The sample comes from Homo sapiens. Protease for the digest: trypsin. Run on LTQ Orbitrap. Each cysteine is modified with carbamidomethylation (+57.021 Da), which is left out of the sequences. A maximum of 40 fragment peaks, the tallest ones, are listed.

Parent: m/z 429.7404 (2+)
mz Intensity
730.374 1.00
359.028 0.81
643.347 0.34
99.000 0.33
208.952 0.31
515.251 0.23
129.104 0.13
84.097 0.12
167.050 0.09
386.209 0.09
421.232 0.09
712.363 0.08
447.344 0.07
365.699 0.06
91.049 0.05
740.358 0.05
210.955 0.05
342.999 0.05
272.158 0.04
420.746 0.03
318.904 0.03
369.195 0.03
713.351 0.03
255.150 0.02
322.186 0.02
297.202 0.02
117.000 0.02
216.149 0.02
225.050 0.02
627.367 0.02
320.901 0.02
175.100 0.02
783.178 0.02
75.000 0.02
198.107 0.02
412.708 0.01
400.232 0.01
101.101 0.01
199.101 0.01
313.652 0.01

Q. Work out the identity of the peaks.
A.
- y3, 386.209
- y4, 515.251
- y5, 643.347
- y5 2+, 322.186
- y6, 730.374
- y6 2+, 365.699
- y2-NH3, 255.150
- y3-NH3, 369.195
- y6-H2O, 712.363
- y6-NH3, 713.351
- precursor-NH3 2+, 421.232

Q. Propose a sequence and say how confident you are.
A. KSKENPR
Confidence: 95%

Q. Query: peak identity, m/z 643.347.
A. The peak at m/z 643.347 belongs to y5, i.e. the last 5 residues (KENPR), charge 1+.

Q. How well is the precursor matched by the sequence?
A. Calculation gives m/z 429.7432, hence an error of -6.6 ppm.

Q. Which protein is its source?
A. Transgelin-2 (TAGLN2, P37802), residues 154 to 160.